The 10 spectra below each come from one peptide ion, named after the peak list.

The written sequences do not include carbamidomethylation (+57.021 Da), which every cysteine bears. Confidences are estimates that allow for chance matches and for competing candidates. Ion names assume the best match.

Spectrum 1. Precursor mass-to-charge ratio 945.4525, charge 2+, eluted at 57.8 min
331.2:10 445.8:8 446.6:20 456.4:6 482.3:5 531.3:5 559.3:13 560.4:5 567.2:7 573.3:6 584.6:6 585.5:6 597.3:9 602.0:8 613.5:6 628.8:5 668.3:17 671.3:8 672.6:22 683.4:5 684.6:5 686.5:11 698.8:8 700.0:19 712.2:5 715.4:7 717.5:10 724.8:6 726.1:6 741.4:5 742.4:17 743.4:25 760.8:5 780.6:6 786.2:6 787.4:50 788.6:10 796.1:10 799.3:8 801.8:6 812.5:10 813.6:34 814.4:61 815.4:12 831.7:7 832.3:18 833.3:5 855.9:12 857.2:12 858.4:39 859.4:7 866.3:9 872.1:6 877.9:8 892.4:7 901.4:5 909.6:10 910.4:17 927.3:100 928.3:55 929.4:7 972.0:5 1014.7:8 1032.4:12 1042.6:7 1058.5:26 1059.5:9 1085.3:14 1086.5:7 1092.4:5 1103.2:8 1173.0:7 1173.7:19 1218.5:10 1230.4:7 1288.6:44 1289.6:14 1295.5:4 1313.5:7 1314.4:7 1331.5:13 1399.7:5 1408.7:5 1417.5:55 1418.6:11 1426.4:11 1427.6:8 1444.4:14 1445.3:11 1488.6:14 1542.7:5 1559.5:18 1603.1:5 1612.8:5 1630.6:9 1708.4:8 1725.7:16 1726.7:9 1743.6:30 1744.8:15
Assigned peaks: 331.2 = y3 +AIK; 559.3 = y5 +LD; 672.6 = y6 +L; 787.4 = y7 +D; 858.4 = y8 +A; 1058.5 = y10 +IS; 1173.7 = y11 +D; 1288.6 = y12 +D; 1417.5 = y13 +E; 1488.6 = y14 +A; 801.8 = y15^2 +N; 866.3 = y16^2 +E; 602.0 = b6; 832.3 = b8 +DD; 1032.4 = b10 +IS; 1103.2 = b11 +A; 1218.5 = b12 +D; 1331.5 = b13 +L; 1444.4 = b14 +L; 1559.5 = b15 +D; 1630.6 = b16 +A; 1743.6 = b17 +I; 1399.7 = y13-H2O; 927.3 = b9-H2O; 1085.3 = b11-H2O; 1313.5 = b13-H2O; 1426.4 = b14-H2O; 1542.7 = b15-NH3; 1612.8 = b16-H2O; 1725.7 = b17-H2O; 560.4 = y5 iso1; 788.6 = y7 iso1; 833.3 = b8 iso1; 859.4 = y8 iso1; 928.3 = b9-H2O iso1; 1059.5 = y10 iso1; 1086.5 = b11-H2O iso1; 1289.6 = y12 iso1; 1418.6 = y13 iso1; 1445.3 = b14 iso1; 1744.8 = b17 iso1
Likeliest peptide: ASENAEDDISADLLDAIK
Confidence: 0.95
Order not shown by the fragments: A1-S2, I9-S10

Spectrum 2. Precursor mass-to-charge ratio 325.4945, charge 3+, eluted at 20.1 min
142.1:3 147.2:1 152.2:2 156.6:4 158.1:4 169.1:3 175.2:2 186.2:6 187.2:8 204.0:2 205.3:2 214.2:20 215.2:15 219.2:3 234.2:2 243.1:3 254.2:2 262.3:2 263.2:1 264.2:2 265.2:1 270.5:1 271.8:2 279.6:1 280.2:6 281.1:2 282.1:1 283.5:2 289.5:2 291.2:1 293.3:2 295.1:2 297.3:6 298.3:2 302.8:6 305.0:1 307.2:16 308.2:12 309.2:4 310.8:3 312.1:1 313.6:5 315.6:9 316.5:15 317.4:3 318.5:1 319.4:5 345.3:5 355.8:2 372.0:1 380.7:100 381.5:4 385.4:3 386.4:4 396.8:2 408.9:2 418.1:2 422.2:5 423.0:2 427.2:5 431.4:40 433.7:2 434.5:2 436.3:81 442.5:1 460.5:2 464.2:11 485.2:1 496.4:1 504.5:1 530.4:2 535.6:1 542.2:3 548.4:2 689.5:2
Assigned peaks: 427.2 = y3 +DHR; 214.2 = y3^2; 542.2 = y4 +D; 271.8 = y4^2; 345.3 = y5^2 +F; 380.7 = y6^2 +A; 431.4 = y7^2 +T; 548.4 = b5; 187.2 = a2
Likeliest peptide: LTAFDDHR
Confidence: 0.99
Order not shown by the fragments: D6-R8

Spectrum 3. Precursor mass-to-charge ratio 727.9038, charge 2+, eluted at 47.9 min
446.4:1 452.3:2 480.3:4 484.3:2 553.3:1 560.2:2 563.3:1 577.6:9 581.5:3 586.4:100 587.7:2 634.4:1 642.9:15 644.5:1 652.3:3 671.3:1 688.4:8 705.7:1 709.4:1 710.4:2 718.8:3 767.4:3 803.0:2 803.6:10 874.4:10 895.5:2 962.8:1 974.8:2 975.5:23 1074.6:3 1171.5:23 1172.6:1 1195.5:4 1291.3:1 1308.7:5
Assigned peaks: 560.2 = y4; 688.4 = y5 +Q; 803.6 = y6 +D; 874.4 = y7 +A; 975.5 = y8 +T; 1074.6 = y9 +V; 1171.5 = y10 +P; 586.4 = y10^2; 642.9 = y11^2 +L; 480.3 = b5; 581.5 = b6 +T; 652.3 = b7 +A; 767.4 = b8 +D; 895.5 = b9 +Q; 1195.5 = b11 +NW; 1308.7 = b12 +I; 563.3 = b6-H2O; 718.8 = precursor-H2O^2; 1172.6 = y10 iso1
Likeliest peptide: LGLPVTADQNWIK
Confidence: 0.99
Order not shown by the fragments: L1-G2, N10-W11

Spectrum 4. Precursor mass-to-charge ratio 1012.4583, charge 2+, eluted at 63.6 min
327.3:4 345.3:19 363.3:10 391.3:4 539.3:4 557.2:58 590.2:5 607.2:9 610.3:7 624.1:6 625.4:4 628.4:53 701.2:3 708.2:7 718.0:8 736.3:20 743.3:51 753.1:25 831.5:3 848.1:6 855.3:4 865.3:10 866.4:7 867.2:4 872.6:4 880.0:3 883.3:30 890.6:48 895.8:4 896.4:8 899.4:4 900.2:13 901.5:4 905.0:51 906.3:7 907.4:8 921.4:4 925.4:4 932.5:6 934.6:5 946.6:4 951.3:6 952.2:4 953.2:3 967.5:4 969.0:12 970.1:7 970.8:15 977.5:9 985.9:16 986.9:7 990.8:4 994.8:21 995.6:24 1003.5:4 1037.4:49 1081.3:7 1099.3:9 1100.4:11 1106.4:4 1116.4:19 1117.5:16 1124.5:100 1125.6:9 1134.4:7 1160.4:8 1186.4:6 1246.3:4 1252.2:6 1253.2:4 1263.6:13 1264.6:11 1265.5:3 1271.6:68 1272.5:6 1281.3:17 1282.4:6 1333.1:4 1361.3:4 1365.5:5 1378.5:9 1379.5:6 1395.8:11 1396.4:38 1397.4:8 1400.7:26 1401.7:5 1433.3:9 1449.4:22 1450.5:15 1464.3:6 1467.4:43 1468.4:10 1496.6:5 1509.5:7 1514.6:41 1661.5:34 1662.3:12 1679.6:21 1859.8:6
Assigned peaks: 345.3 = y3 +PTK; 557.2 = y5 +PD; 628.4 = y6 +A; 743.3 = y7 +D; 890.6 = y8 +F; 1037.4 = y9 +F; 1124.5 = y10 +S; 1271.6 = y11 +F; 1400.7 = y12 +E; 1514.6 = y13 +N; 1661.5 = y14 +F; 831.5 = y14^2; 905.0 = y15^2 +F; 363.3 = b3 +TNF; 624.1 = b5 +FN; 753.1 = b6 +E; 900.2 = b7 +F; 1134.4 = b9 +SF; 1281.3 = b10 +F; 1396.4 = b11 +D; 1467.4 = b12 +A; 1679.6 = b14 +PD; 539.3 = y5-H2O; 610.3 = y6-H2O; 1496.6 = y13-H2O; 607.2 = b5-NH3; 736.3 = b6-NH3; 883.3 = b7-NH3; 1116.4 = b9-H2O; 1263.6 = b10-H2O; 1378.5 = b11-H2O; 1449.4 = b12-H2O; 1859.8 = b16-H2O; 1003.5 = precursor-H2O^2; 1117.5 = b9-H2O iso1; 1125.6 = y10 iso1; 1264.6 = b10-H2O iso1; 1272.5 = y11 iso1; 1282.4 = b10 iso1; 1397.4 = b11 iso1; 1401.7 = y12 iso1; 1468.4 = b12 iso1; 1662.3 = y14 iso1
Likeliest peptide: TNFFNEFSFFDAPDPTK
Confidence: 0.99
Order not shown by the fragments: T1-N2, P13-D14, P15-K17

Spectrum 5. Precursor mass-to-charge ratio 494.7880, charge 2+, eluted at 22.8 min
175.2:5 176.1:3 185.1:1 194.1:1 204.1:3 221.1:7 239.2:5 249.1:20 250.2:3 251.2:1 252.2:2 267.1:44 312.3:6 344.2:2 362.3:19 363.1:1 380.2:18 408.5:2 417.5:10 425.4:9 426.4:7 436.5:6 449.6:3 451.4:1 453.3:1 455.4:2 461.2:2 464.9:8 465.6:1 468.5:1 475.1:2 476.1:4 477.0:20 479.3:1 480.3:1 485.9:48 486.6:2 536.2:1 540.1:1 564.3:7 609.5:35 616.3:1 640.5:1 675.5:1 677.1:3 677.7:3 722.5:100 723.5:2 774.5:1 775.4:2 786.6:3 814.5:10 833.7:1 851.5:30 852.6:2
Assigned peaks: 175.2 = y1 +R; 312.3 = y2 +H; 425.4 = y3 +L; 609.5 = y5 +IA; 722.5 = y6 +L; 851.5 = y7 +E; 267.1 = b2 +HE; 380.2 = b3 +L; 564.3 = b5 +IA; 814.5 = b7 +LH; 417.5 = y7-H2O^2; 249.1 = b2-H2O; 239.2 = a2; 485.9 = precursor-H2O^2; 723.5 = y6 iso1; 852.6 = y7 iso1
Likeliest peptide: HELIALHR
Confidence: 0.99
Order not shown by the fragments: I4-A5

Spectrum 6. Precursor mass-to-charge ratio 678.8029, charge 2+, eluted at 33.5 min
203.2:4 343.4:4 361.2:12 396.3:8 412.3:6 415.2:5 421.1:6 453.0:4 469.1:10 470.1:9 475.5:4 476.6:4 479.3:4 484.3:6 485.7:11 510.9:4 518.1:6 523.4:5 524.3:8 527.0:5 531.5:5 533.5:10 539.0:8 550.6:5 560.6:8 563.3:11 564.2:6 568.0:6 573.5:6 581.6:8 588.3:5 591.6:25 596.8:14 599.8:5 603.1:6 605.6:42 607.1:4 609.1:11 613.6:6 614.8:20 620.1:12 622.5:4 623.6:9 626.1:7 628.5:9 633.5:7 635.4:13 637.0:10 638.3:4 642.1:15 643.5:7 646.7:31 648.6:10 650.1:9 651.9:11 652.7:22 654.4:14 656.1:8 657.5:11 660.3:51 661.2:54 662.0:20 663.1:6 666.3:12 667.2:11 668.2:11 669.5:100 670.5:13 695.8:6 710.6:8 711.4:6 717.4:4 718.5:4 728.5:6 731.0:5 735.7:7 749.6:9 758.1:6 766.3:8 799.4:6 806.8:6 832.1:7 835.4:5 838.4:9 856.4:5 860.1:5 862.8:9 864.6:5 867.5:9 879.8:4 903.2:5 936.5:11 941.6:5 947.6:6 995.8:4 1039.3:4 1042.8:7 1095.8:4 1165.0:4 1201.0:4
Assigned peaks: 361.2 = y2 +WR; 524.3 = y3 +Y; 766.3 = y6 +NAG; 936.5 = y8 +GL; 628.5 = y11^2 +GM[+15.9949]D; 421.1 = b4; 563.3 = y4-H2O or a6; 669.5 = precursor-H2O^2
Likeliest peptide: TGM[+15.9949]DGLNAGYWR
Confidence: 0.99
Order not shown by the fragments: G2-D4, G5-L6, N7-G9, W11-R12

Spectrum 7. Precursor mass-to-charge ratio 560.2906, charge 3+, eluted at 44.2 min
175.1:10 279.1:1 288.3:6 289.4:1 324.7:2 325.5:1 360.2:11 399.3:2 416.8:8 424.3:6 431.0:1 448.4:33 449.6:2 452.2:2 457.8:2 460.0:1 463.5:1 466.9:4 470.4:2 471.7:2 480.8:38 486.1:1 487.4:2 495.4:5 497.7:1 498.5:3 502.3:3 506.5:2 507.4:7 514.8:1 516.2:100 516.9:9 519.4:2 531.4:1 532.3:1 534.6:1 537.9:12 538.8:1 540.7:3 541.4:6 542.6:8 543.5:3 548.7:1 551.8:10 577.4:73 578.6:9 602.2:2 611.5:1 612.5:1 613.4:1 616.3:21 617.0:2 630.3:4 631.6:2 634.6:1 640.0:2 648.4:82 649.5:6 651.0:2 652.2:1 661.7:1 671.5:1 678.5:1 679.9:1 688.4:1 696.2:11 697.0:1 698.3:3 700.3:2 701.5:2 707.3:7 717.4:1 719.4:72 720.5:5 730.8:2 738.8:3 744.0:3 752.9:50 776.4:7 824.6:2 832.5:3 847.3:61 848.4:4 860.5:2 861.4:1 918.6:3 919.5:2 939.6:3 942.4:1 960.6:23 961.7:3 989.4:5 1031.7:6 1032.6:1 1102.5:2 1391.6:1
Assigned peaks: 175.1 = y1 +R; 288.3 = y2 +L; 448.4 = y3 +C; 577.4 = y4 +E; 648.4 = y5 +A; 719.4 = y6 +A; 360.2 = y6^2; 832.5 = y7 +I; 416.8 = y7^2; 399.3 = b3 +RLE; 498.5 = b4 +V; 776.4 = b6 +YD; 847.3 = b7 +A; 424.3 = b7^2; 960.6 = b8 +I; 480.8 = b8^2; 1031.7 = b9 +A; 516.2 = b9^2; 551.8 = b10^2 +A; 616.3 = b11^2 +E; 752.9 = b13^2 +CL; 630.3 = y5-H2O; 507.4 = b9-H2O^2; 744.0 = b13-H2O^2; 470.4 = a4; 696.2 = b12^2 or y12-H2O^2; 449.6 = y3 iso1; 578.6 = y4 iso1; 649.5 = y5 iso1; 720.5 = y6 iso1; 848.4 = b7 iso1; 961.7 = b8 iso1; 1032.6 = b9 iso1
Likeliest peptide: RLEVYDAIAAECLR
Confidence: 0.99
Order not shown by the fragments: R1-E3, Y5-D6

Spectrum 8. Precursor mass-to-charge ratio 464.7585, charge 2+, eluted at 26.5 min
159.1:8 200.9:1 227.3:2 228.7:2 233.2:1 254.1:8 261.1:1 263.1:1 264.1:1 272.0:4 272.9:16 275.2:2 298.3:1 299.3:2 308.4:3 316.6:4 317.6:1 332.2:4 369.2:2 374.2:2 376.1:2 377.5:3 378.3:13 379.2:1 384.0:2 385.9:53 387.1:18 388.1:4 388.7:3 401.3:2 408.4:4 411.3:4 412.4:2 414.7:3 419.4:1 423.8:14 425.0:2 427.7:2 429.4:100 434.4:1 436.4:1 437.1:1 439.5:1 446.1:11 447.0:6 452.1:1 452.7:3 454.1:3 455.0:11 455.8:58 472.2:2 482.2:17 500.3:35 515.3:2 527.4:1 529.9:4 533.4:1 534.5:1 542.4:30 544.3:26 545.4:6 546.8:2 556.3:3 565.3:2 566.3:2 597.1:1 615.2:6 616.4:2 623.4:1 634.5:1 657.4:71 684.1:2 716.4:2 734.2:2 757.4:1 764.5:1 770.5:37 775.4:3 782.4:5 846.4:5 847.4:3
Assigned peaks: 332.2 = y3 +GQK; 429.4 = y4 +P; 542.4 = y5 +I; 657.4 = y6 +D; 770.5 = y7 +L; 385.9 = y7^2; 159.1 = b2 +AS; 500.3 = b5 +LDI; 782.4 = b8 +PGQ; 254.1 = b3-H2O; 482.2 = b5-H2O; 455.8 = precursor-H2O^2
Likeliest peptide: ASLDIPGQK
Confidence: 0.99
Order not shown by the fragments: A1-S2, G7-Q8

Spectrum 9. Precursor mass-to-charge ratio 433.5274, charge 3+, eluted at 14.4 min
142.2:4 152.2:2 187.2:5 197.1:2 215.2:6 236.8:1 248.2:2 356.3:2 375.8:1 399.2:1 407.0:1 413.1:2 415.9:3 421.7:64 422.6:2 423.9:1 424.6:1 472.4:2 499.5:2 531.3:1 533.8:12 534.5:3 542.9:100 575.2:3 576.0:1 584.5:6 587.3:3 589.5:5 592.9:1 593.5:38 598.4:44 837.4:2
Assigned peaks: 587.3 = y5; 837.4 = y7 +SY; 499.5 = y8^2 +C; 542.9 = y9^2 +S; 593.5 = y10^2 +T; 215.2 = b2 +LT; 533.8 = y9-H2O^2; 584.5 = y10-H2O^2; 187.2 = a2
Likeliest peptide: LTSCSYDSHTK
Confidence: 0.99
Order not shown by the fragments: S5-Y6, D7-K11

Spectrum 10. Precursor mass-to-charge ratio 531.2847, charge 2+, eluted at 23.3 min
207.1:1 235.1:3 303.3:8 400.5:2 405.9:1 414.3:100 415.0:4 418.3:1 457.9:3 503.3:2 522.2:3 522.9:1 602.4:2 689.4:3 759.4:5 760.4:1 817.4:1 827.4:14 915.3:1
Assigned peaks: 602.4 = y5; 827.4 = y7 +PQ; 414.3 = y7^2; 235.1 = b2 +YA; 207.1 = a2; 522.2 = precursor-H2O^2
Likeliest peptide: YAPQVDQIK
Confidence: 0.99
Order not shown by the fragments: Y1-A2, P3-Q4, V5-K9

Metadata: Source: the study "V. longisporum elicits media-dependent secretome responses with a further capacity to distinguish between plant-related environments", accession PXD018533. The sample comes from Verticillium longisporum. Supernatant proteins precipitated with TCA/acetone, separated by 12% SDS-PAGE, lanes cut into ten slices, in-gel trypsin digestion; C18 PepMap nano-LC with LTQ Velos Pro MS/MS; Proteome Discoverer Sequest/Mascot search, spectral counting. Sample details: strain: Vl43; material: culture supernatant (exoproteome); medium: simulated xylem medium; time: 4 days in test medium after 4 days pre-culture. Digested with trypsin. Precursors were fragmented using CID; instrument: LTQ Orbitrap Velos. Low-resolution MS/MS; allow 0.5 m/z on fragment masses.